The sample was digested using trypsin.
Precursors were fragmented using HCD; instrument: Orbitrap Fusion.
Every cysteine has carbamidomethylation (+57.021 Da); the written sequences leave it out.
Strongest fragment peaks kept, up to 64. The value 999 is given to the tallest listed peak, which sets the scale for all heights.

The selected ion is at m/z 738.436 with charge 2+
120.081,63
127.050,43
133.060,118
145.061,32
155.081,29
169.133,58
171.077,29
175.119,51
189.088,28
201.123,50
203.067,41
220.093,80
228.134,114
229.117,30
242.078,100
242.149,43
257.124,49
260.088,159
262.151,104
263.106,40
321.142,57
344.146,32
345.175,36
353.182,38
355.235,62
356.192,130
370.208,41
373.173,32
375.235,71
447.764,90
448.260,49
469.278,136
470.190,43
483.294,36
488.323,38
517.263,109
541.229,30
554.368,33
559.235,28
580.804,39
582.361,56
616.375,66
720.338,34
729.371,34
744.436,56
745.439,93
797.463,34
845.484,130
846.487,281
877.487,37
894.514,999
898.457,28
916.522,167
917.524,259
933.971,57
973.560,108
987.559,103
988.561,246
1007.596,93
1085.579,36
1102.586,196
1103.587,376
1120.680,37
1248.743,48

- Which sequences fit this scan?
  VQQLLPPGQVQIR (confident)

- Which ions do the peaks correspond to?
  175.12 is y1 | 228.13 is b2 | 355.24 is int QLL | 356.19 is b3 | 370.21 is int QQL | 447.76 is y8++ | 469.28 is b4 | 483.29 is int QQLL | 554.37 is a5 | 582.36 is b5 | 797.46 is y7 | 877.49 is y8-NH3 | 894.51 is y8 | 1007.60 is y9 | 1120.68 is y10 | 1248.74 is y11